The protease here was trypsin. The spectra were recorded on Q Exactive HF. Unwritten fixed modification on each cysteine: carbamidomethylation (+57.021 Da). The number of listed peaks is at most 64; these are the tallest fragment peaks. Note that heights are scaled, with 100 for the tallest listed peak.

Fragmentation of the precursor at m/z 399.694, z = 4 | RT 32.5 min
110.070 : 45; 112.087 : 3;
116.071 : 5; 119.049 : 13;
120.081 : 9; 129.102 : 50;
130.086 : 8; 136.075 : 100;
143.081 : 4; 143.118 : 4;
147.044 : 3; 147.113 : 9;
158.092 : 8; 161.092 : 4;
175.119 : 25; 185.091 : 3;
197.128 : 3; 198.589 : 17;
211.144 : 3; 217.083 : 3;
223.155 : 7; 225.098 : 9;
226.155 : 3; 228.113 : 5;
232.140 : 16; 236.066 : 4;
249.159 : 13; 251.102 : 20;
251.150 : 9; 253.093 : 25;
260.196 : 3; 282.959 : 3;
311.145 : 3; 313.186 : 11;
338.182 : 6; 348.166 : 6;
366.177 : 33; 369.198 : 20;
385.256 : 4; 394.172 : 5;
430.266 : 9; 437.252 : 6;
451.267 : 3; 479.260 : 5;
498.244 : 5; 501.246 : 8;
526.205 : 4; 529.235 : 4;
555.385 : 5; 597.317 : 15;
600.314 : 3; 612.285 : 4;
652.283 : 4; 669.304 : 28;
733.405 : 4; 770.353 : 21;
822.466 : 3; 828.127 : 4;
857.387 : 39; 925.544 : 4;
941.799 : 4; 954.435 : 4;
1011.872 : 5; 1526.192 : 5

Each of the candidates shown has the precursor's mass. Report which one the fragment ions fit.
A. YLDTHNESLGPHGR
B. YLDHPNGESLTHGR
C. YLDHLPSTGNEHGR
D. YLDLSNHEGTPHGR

C fits best.

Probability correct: 0.99
Ions assigned:
* 175.119 = y(1)
* 232.140 = y(2)
* 369.198 = y(3)
* 498.244 = y(4)
* 612.285 = y(5)
* 669.304 = y(6)
* 770.353 = y(7)
* 857.387 = y(8)
* 954.435 = y(9)
* 529.235 = b(4)
* 158.092 = y(1)-NH3
* 652.283 = y(6)-NH3
* 249.159 = a(2)
* 501.246 = a(4)
* 185.091 = internal PS
* 211.144 = internal LP
* 225.098 = internal DH-CO
* 253.093 = internal DH
* 479.260 = internal LDHL
* 110.070 = imm(H)
* 112.087 = imm(R-NH3)
* 136.075 = imm(Y)
Probably co-isolated: HLDCAYVYR [z=3] - b(2) 251.150, y(2) 338.182, b(3) 366.177, y(3) 437.252, b(4) 526.205, y(4) 600.314